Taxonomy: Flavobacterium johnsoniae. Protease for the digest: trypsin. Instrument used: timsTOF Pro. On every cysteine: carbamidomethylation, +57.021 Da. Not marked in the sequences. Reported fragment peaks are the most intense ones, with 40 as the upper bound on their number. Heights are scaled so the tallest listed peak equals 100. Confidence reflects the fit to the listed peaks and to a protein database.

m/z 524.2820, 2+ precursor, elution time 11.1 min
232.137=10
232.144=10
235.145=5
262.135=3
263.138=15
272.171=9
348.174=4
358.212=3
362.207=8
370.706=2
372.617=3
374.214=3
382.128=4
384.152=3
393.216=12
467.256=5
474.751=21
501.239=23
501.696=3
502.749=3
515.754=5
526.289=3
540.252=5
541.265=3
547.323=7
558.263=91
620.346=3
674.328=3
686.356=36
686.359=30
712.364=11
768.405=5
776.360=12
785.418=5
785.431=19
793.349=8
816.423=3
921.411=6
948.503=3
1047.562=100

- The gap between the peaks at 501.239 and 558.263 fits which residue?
  The spacing comes out at 57.024. That corresponds to glycine (G), residue mass 57.021.

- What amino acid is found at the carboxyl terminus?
  It is arginine (R).

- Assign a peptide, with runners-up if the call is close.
  #1 VYVKGPGN(deam)GR (good)

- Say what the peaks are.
  - 232.137: y2
- 501.239: y5
- 558.263: y6
- 686.359: y7
- 785.431: y8
- 393.216: y8^2+
- 474.751: y9^2+
- 263.138: b2
- 362.207: b3
- 547.323: b5
- 816.423: b8
- 768.405: y8-17
- 235.145: a2
- 1047.562: parent